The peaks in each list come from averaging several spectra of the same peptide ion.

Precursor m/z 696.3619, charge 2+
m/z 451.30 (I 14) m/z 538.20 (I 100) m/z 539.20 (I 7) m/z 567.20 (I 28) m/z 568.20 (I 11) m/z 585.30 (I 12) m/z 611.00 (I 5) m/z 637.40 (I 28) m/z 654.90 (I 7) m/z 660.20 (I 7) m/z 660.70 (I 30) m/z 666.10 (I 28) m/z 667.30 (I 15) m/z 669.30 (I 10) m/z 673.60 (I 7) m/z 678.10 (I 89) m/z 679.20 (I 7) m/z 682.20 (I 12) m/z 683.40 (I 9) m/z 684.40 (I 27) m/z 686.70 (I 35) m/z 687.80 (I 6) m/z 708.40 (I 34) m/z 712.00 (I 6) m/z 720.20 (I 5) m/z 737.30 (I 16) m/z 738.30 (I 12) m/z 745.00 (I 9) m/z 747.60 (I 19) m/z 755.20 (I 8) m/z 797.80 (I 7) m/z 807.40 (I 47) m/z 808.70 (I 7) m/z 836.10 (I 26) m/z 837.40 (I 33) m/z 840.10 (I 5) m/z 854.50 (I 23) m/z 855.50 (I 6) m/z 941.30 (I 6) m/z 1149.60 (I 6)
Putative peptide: ELDNLVAVSFER - firm, 99%
Modifications: none; Calculated mass: 1390.7092 Da; Cleavages seen: 6 of 11; Residues the ladder does not order: E1-L2, D3-L5, F10-R12
Fragment annotation:
y3 451.30
y4 538.20
y5 637.40
y6 708.40
y7 807.40
y10 1149.60
b5 585.30
b6 684.40
b8 854.50
y4 isotope 539.20
b8 isotope 855.50

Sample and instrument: Species sampled: Schizosaccharomyces pombe. The data were collected using CID fragmentation. Fragment m/z values are accurate only to about 0.5.